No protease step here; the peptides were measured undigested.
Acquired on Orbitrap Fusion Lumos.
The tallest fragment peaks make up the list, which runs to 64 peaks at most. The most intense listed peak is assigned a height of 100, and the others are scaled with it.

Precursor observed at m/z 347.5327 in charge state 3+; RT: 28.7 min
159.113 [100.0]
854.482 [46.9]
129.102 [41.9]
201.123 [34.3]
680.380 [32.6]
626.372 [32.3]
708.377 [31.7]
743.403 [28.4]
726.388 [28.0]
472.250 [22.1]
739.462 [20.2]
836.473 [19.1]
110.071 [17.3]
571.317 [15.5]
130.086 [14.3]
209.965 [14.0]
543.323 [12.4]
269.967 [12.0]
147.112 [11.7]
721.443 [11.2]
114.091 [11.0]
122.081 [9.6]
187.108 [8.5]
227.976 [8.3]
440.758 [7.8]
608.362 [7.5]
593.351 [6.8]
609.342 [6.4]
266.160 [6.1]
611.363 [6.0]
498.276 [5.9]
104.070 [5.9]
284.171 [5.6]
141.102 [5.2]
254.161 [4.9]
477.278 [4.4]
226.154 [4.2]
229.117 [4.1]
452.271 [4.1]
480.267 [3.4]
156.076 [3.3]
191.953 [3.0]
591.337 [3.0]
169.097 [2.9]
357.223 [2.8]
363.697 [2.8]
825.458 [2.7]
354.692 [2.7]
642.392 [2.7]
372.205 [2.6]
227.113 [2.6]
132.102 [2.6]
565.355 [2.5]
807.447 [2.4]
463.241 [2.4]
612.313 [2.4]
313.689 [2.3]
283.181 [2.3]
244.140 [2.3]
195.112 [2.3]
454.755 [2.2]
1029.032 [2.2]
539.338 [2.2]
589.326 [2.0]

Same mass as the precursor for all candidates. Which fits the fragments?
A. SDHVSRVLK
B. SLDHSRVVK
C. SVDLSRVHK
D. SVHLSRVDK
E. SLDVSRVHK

C, which is SVDLSRVHK.

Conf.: very high, 99%
Fragment ions: 147.112 y1, 284.171 y2, 539.338 y4, 626.372 y5, 313.689 y5²⁺, 739.462 y6, 854.482 y7, 477.278 y8²⁺, 187.108 b2, 129.102 y1-H2O, 130.086 y1-NH3, 266.160 y2-H2O, 608.362 y5-H2O, 609.342 y5-NH3, 721.443 y6-H2O, 836.473 y7-H2O, 169.097 b2-H2O, 159.113 a2, 201.123 int. LS, 229.117 int. DL, 244.140 int. SR, 357.223 int. LSR, 472.250 int. DLSR, 480.267 int. SRVH, 110.071 Imm-H